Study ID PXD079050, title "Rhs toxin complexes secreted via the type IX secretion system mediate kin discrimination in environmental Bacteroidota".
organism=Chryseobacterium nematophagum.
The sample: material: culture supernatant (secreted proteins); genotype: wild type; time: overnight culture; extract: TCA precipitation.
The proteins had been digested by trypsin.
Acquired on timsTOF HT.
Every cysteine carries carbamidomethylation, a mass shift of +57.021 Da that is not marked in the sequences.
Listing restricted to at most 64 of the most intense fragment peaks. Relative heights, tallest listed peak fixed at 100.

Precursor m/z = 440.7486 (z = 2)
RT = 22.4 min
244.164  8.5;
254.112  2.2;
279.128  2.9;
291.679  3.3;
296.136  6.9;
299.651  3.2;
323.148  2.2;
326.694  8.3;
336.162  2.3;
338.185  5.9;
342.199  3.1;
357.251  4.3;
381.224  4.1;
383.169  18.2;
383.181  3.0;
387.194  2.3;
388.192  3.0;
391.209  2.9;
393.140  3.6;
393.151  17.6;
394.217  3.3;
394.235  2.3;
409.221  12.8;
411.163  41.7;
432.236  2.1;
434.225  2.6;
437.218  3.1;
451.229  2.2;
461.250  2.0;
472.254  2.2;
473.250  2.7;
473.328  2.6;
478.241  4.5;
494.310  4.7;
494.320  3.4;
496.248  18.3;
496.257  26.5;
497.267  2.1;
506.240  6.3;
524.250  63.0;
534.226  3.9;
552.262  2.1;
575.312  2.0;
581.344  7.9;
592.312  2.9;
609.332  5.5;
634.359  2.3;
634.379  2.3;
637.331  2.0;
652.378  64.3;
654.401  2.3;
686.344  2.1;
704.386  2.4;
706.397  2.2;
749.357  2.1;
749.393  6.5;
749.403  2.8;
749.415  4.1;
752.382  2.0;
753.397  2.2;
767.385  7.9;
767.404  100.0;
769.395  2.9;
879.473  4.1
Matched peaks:
244.164,y2
254.112,b5-NH3++
296.136,internal-ASH
326.694,y6++
338.185,internal-SHL
357.251,y3
387.194,b4
409.221,internal-ASHL
411.163,internal-N(+0.98)ASH
432.236,parent-NH3++
494.310,y4
496.257,a5
506.240,b5-H2O
524.250,b5
581.344,y5
637.331,b6
652.378,y6
749.393,y7-H2O
767.404,y7
Possible sequences:
- IN(+0.98)ASHLPK (prob. 0.99)
Mods: deamidation on N2
Bond coverage: 6 of 7
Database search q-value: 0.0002
Measured neutral mass: 879.483 Da
Order taken from the database: P7-K8